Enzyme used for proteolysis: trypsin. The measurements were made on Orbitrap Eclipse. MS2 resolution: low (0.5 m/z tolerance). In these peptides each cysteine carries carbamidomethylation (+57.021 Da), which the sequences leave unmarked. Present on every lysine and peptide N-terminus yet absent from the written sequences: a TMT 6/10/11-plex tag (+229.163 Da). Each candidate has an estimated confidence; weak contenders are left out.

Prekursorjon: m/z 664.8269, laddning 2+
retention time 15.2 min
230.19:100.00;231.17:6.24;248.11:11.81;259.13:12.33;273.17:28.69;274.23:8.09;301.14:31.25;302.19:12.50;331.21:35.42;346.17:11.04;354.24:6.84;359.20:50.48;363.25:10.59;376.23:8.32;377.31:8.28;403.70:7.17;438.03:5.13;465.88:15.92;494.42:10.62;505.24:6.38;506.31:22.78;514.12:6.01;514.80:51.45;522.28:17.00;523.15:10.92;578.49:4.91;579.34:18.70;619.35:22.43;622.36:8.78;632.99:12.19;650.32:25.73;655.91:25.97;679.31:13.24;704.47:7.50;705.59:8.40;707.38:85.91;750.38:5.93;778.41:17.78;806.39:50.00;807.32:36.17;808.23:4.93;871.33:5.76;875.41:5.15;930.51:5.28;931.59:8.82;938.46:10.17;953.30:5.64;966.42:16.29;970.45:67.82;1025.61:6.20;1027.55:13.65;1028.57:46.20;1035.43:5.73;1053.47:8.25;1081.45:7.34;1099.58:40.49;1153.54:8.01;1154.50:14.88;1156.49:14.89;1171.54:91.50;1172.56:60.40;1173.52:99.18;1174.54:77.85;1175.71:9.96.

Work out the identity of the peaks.
y3 363.25
y6 679.31
y7 750.38
y9 970.45
b1 359.20
b2 522.28
b3 579.34
b4 650.32
b5 707.38
b6 806.39
b7 966.42
b8 1053.47
b9 1154.50
y2-NH3 259.13
y3-NH3 346.17
b8-H2O 1035.43
a1 331.21
a6 778.41
a7 938.46
y5 or a4 622.36
parent-H2O 2+ 655.91

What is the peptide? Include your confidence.
1. EYGAGVCSTR (prob. 99%)

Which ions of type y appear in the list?
y3, y6, y7 and y9.

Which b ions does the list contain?
b1, b2, b3, b4, b5, b6, b7, b8 and b9.